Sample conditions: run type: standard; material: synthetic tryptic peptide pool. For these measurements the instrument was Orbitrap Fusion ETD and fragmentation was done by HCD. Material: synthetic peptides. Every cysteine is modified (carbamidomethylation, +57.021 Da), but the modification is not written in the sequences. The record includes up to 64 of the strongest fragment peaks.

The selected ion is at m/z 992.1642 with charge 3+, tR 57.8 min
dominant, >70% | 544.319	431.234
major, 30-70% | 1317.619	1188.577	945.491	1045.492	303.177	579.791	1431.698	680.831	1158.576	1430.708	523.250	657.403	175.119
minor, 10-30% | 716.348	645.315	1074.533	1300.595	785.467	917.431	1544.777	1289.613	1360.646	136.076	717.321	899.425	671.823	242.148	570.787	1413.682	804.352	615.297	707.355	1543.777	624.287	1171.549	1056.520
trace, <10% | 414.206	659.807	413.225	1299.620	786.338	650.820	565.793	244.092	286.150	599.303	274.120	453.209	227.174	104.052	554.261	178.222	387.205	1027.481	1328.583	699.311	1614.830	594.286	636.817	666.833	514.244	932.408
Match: LSHDTYSLQLMAALLENECQILQQR
Reliability: 99%
Alternatives: none in contention
PTMs: only the fixed ones | Formula: C127H208N36O42S2 | Monoisotopic mass: 2973.4688 Da | Intensity explained: 92% | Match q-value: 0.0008 | Precursor neutral mass: 2973.471 Da
Explained peaks:
175.12,y1 +R
303.18,y2 +Q
431.23,y3 +Q
544.32,y4 +L
657.40,y5 +I
785.47,y6 +Q
945.49,y7 +C
1074.53,y8 +E
1188.58,y9 +N
1317.62,y10 +E
1430.71,y11 +L
1543.78,y12 +L
1614.83,y13 +A
453.21,b4
554.26,b5 +T
717.32,b6 +Y
804.35,b7 +S
917.43,b8 +L
1045.49,b9 +Q
523.25,b9^2
1158.58,b10 +L
579.79,b10^2
1289.61,b11 +M
645.32,b11^2
1360.65,b12 +A
680.83,b12^2
1431.70,b13 +A
716.35,b13^2
1544.78,b14 +L
286.15,y2-NH3
413.23,y3-H2O
414.21,y3-NH3
1056.52,y8-H2O
1171.55,y9-NH3
1299.62,y10-H2O
1300.60,y10-NH3
699.31,b6-H2O
786.34,b7-H2O
899.43,b8-H2O
1027.48,b9-H2O
514.24,b9-H2O^2
570.79,b10-H2O^2
671.82,b12-H2O^2
1413.68,b13-H2O
227.17,LL internal
242.15,LQ internal
244.09,EN internal
274.12,MAA internal
387.21,LMAA internal
104.05,imm(M)
136.08,imm(Y)